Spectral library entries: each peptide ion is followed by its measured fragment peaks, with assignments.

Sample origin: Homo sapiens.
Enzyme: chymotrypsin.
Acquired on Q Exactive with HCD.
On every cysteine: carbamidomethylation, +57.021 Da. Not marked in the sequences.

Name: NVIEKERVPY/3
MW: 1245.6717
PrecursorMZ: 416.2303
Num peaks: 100
120.08 90
127.05 17
127.09 32
129.10 161
130.07 38
132.10 44
133.06 27
136.08 133 Imm-Y
141.10 35
143.08 37
143.12 36
150.06 28
156.08 31
159.09 106
165.05 49
166.06 16
166.09 34
169.10 43
171.11 30
173.06 17
173.13 20
182.08 88 y1
183.15 65
185.16 19
186.12 363 a2
188.07 176
191.08 33
197.13 30
203.14 35
205.10 58
207.11 39
211.14 25
214.12 199 b2
215.14 37
217.14 19
223.16 34
240.13 24
243.13 22
251.15 113
257.18 120
265.15 20
279.13 100 y2
285.16 71
293.67 19
296.17 102
302.10 20
303.14 22
312.19 21
331.17 55
335.20 30
340.23 37
381.54 26
382.54 50
386.15 30
388.24 20
396.22 37 y6(2+)
400.22 30
402.74 27
404.88 33
418.22 16
428.72 30
436.73 19
441.27 25
451.74 44 y7-H2O(2+)
457.74 16
458.26 21
460.75 37 y7(2+)
463.95 20
464.19 16
464.29 26
468.24 24
471.26 17
472.75 19
481.76 208
486.25 116
506.76 18
514.80 74
516.26 21
517.29 65 y8(2+)
521.70 25
524.78 20
528.27 21
539.27 139
550.26 32
559.27 22
566.82 17 y9(2+)
567.78 999
573.31 41
586.32 32
627.30 17
662.34 20
663.35 38 y5
703.35 40
734.33 46
735.34 23
791.44 48 y6
816.44 25
828.31 19
920.49 30 y7
935.46 22
Certainty: 0.99

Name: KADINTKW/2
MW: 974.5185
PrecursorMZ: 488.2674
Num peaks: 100
120.08 101
129.07 18
129.10 999
131.08 71
132.10 20
133.06 18
136.08 218
141.10 18
147.08 18
150.06 33
155.08 25
155.12 23
157.13 53
159.08 35
159.09 101 Imm-W
165.05 27
166.09 90
169.10 19
171.11 17
173.13 16
182.08 41
183.11 18 b2-NH3
185.13 18
186.12 19
188.07 272
199.18 23
200.14 23 b2
201.12 25
205.10 125 y1
212.14 21
215.14 26
216.10 26
226.12 79
226.15 36
228.13 27
229.15 82
230.15 65
240.10 16
240.13 32
244.13 75
260.20 40
277.12 16
279.13 69
283.14 17
297.16 18 b3-H2O
298.14 19 b3-NH3
300.16 20 int. ADI
315.17 37 b3
326.18 26 int. NTK-H2O
327.17 19
333.19 49 y2
344.19 21 int. NTK
347.18 19
355.16 16
357.18 16
368.70 21
375.23 45
377.22 23 b7-H2O(2+)
377.71 20 b7-NH3(2+)
389.89 21
395.23 19
400.26 18
428.25 36 b4
432.26 16
434.24 22 y3
444.21 21 int. DINT
470.26 29
471.23 19
479.27 17 p-H2O(2+)
479.76 71 p-NH3(2+)
515.24 22
517.30 16
519.31 18
520.30 35
525.27 52 b5-NH3
528.81 23
542.29 28 b5
547.28 28
548.28 31 y4
557.31 17
575.81 17
584.32 28
592.84 17
608.30 26
615.35 18 a6
625.33 46 b6-H2O
626.32 62 b6-NH3
643.34 66 b6
653.28 30
660.37 16
661.37 41 y5
665.34 16
735.33 48
754.42 17
771.43 108 b7
776.39 39 y6
789.44 33
816.34 81
821.46 23
847.43 79 y7
Certainty: 0.99

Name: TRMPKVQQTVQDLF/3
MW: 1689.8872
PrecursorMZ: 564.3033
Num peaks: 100
120.08 972 Imm-F
129.10 133
131.05 26
132.10 87
136.08 202
149.06 34
159.09 30
165.05 134
166.09 993 y1
173.13 57 int. TV-CO
182.08 246
183.11 32 int. TV-H2O
183.15 27
185.16 38
188.07 34
201.12 152 int. TV
212.10 29 int. QT-H2O
213.09 29
226.08 26
227.07 77
227.17 28
228.13 73 int. VQ
229.12 92 int. DL
229.15 60
230.11 36 int. QT
241.13 80 b2-NH3
244.09 165 int. QD
246.09 31
257.12 38 int. QQ
258.16 117 b2
277.12 32
279.17 65 y2
285.16 31
294.14 31
297.11 30
311.17 30
341.15 36
343.16 50 int. VQD
348.20 27
351.53 51
357.53 32
389.20 116 b3
423.21 28
439.23 26
440.22 36
441.75 30
457.24 27 int. VQQT
476.76 34 b8-NH3(2+)
477.25 27
485.27 66 b8(2+)
486.25 31 b4
503.27 47
513.28 37
518.27 34
526.79 146 b9-H2O(2+)
527.29 149 b9-H2O(2+) iso1
535.79 151 b9(2+)
559.28 32
562.32 36
567.81 41
571.33 136
576.32 175 b10-H2O(2+)
585.33 243 b10(2+)
590.81 36
591.30 31
593.84 65
614.35 68 b5
640.34 38
640.84 46 b11-NH3(2+)
641.34 51 b11-NH3(2+) iso1
649.36 133 b11(2+)
655.34 32
658.36 28
684.39 31
684.86 47
685.40 42
689.85 36
690.37 29
695.40 29 b6-H2O
697.86 85 b12-H2O(2+)
698.36 170 b12-NH3(2+)
704.87 48
706.87 999 b12(2+)
713.41 112 b6
736.94 30
740.39 67
740.89 79
749.40 27
755.40 32
763.41 35 b13(2+)
841.48 91 b7
842.47 51
913.52 26
941.52 31
969.53 73 b8
1024.55 41
1052.56 27 b9-H2O
1069.58 31
1070.58 34 b9
1169.64 36 b10
Certainty: 0.99

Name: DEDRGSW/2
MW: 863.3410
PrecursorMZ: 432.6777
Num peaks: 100
120.06 57
120.08 390
127.09 34
129.07 34
129.10 825
130.05 32
130.07 184
131.08 33
132.08 43
132.10 131
133.06 50
136.08 262
141.10 35
143.08 34
143.12 98
146.06 97
155.08 84
156.08 102
157.06 54
157.11 47
159.09 432 Imm-W
165.05 89
166.09 120
170.06 31
172.06 32
173.13 38
175.12 34
181.06 278
182.08 229
185.05 44
185.09 35
186.12 43
187.09 41 y1-H2O
187.14 54
188.07 937
197.13 33
199.07 159
201.12 129
205.10 435 y1
217.08 655 a2
223.11 700
229.15 133
240.13 59
245.08 167 b2
250.15 39
251.10 96
255.11 32
262.69 51
279.13 283
286.15 42
289.14 44
292.13 82 y2
321.21 192
336.15 92
343.15 34
350.68 34
359.20 284
366.72 55
387.20 35
400.67 55
409.68 97
415.21 38
416.19 50 int. DRGS
423.74 34
424.23 95
428.22 55
490.24 38
505.25 153 y4
516.20 66 b4
527.22 76
527.28 63
534.26 46
543.27 94
544.35 54
545.23 92 a5
561.28 142
573.22 94 b5
577.28 61
578.81 60
602.26 98
605.26 36
614.25 36
620.28 999 y5
625.22 35
628.34 54
632.26 239 a6
636.27 52
641.41 112
642.25 154 b6-H2O
656.34 114
660.26 351 b6
693.29 53
716.37 66
731.31 71 y6-H2O
732.33 71
735.29 39
736.39 50
749.32 71 y6
759.30 52
844.35 39
Certainty: 0.99

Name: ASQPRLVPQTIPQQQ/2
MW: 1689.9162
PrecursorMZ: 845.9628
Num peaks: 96
120.08 68
129.10 21
131.08 16 a2
141.10 12
147.08 33 y1
159.08 76 b2
169.10 22
185.09 33
191.12 19
198.12 16 int. QP-CO
226.12 150 int. QP
230.11 312 int. QT
230.15 11
240.10 23
241.08 16
243.14 28
248.16 30
257.12 158 y2-H2O
258.11 156 y2-NH3
275.13 210 y2
309.16 20 int. PQT-H2O
316.17 19
326.18 13
327.16 17 int. PQT
332.16 26
337.15 15
349.19 70
354.18 249 int. PQQ
377.18 41
385.18 23 y3-H2O
386.17 22 y3-NH3
403.19 31 y3
413.18 12
463.29 16
465.21 12
466.19 13
474.23 11
482.24 22 y4-H2O
483.22 159 y4-NH3
500.25 999 y4
530.80 24 b10-H2O(2+)
539.80 18 b10(2+)
540.29 15 b5
545.27 12
564.35 14
572.85 46
573.35 124
608.87 19
613.33 35 y5
648.39 20
653.37 18 b6
656.89 72
657.40 228
677.42 12
724.45 67 a7
730.44 12
730.93 94
752.44 256 b7
766.45 27
772.43 11
772.93 16 b14(2+)
793.42 11
805.52 12
836.48 18
850.51 11
851.51 11
898.55 10
905.56 12
935.55 15
939.49 71 y8
977.55 34 b9
1034.58 23
1050.61 15 a10
1060.59 28 b10-H2O
1065.63 12
1066.63 25
1078.60 102 b10
1119.66 30
1144.69 55
1145.69 128
1147.66 91
1163.69 527 a11
1167.68 12
1173.67 23 b11-H2O
1191.68 943 b11
1215.73 15
1216.73 38
1227.68 11
1295.77 20
1312.78 100
1313.79 339
1388.80 24 a13
1404.80 22 y12
1416.79 73 b13
1442.80 11
1544.85 11 b14
Certainty: 0.99